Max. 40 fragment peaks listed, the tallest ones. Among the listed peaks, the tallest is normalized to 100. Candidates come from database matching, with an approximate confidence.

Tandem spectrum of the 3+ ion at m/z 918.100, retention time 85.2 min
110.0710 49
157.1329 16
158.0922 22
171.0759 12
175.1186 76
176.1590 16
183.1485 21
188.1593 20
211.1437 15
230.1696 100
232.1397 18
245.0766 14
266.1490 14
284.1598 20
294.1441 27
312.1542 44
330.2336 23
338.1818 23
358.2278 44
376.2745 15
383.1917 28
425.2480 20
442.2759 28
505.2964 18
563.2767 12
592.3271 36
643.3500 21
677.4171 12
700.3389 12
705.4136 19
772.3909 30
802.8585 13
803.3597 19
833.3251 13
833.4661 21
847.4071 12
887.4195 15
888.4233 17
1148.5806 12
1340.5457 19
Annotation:
  175.1186 y1
  232.1397 y2
  442.2759 y4
  643.3500 y6
  772.3909 y7
  887.4195 y8
  802.8585 y14++
  358.2278 b1
  505.2964 b2
  592.3271 b3
  705.4136 b4
  833.4661 b5
  1148.5806 b8
  158.0922 y1-NH3
  425.2480 y4-NH3
  330.2336 a1
  677.4171 a4
  183.1485 internal PL-CO
  211.1437 internal PL
  245.0766 internal ED
  230.1696 tag ion
  803.3597 y14++ 13C
  888.4233 y8 13C
ID: [TMT6plex]-QFSIQAEDERESTDDESNPLGR
Match probability: 0.99
Modifications: a TMT 6/10/11-plex tag on the N-terminus
Formula: C110[13C]4H179N32[15N]O46
Monoisotopic mass: 2751.2786 Da
Share of listed intensity explained: 63%
Cleavages seen: 12 of 21
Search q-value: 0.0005

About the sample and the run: This one is from Homo sapiens. Proteins were proteolysed with trypsin. Spectra from Q Exactive.